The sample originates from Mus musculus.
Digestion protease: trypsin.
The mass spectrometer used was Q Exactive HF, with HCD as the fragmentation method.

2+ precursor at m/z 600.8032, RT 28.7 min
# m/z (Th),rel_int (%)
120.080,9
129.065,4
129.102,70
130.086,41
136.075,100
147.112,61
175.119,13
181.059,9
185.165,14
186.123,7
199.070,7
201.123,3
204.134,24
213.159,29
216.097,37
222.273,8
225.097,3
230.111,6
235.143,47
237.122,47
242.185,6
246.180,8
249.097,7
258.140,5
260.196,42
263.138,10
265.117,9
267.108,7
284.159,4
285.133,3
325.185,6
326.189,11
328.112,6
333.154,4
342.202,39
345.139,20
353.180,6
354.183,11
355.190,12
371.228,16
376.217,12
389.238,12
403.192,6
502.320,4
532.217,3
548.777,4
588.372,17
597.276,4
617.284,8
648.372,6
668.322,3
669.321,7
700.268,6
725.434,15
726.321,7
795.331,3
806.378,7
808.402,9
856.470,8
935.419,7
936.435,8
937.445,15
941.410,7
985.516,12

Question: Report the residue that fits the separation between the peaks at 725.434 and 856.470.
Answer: Taking the difference yields 131.036, in agreement with methionine (M), residue mass 131.040.

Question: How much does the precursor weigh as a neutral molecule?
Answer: The m/z less the proton mass (1.00728), all multiplied by 2, is 1199.592 Da.

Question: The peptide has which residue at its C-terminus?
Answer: Lysine, i.e. K.

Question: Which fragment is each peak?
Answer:
147.112  y1 +K
260.196  y2 +L
588.372  y5 +SLQ
725.434  y6 +H
856.470  y7 +M
985.516  y8 +E
216.097  b2 +SQ
345.139  b3 +E
700.268  b6 +MHS
941.410  b8 +LQ
129.102  y1-H2O
130.086  y1-NH3
242.185  y2-H2O
371.228  y3-NH3
548.777  y9-NH3²⁺
199.070  b2-NH3
328.112  b3-NH3

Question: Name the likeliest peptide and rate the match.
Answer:
1. SQEMHSLQLK: 0.99